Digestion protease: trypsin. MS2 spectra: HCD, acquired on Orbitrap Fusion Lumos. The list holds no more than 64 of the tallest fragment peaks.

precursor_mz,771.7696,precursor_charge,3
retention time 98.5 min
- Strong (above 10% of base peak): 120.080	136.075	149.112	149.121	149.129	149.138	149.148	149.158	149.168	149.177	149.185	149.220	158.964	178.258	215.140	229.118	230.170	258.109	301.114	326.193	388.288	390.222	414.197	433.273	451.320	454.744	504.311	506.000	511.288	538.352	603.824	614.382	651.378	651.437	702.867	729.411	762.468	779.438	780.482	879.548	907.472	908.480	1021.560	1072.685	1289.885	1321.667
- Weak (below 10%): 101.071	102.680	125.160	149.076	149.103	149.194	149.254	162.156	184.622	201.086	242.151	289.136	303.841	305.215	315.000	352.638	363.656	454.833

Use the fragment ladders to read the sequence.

For the precursor at m/z 771.7696 in charge state 3+, the neutral mass is 2312.287 Da.

y series, C-terminal end first, starting from the mass of water plus a proton (19.018):
y1 451.320: +432.302 = K(+304.21)
y2 538.352: +87.032 = S
y3 651.437: +113.085 = L/I
y4 780.482: +129.045 = E
y5 879.548: +99.066 = V
Subtracting the last y ion from MH+: 1433.75 = a gap of unknown composition

In the b series, reading runs from the N-terminus and begins at a proton (1.007):
b1 433.273: +432.266 = Q with the terminal +304.21
b2 504.311: +71.038 = A
b3 651.378: +147.067 = F
b4 779.438: +128.060 = Q
b5 908.480: +129.042 = E
b6 1021.560: +113.080 = L/I
b 1321.667: +300.107 = tentatively H + Y, or N + W, order unknown

The complement of y 879.548 lies 113.09 from b 1321.667: L/I

These singly charged ions give only part of the sequence: [+304.2071]-QAFQEL[300.107 Da]LVELSK[+304.2071]. Mass does not tell L from I, so L stands for either.

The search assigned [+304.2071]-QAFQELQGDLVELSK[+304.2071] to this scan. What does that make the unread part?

300.107 = QGD (calculated 300.107)
Its calculated mass is 2312.287 Da, and the precursor gives 2312.287.

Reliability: confident
Matched peaks:
mz,ion
451.32,y1
538.35,y2
651.44,y3
780.48,y4
879.55,y5
433.27,b1
504.31,b2
651.38,b3
779.44,b4
908.48,b5
1021.56,b6
1321.67,b9
762.47,y4-H2O
229.12,internal-DL
242.15,internal-LQ
258.11,internal-QE
301.11,internal-QGD
414.20,internal-LQGD
101.07,immonium Q
120.08,immonium F
305.22,intact tag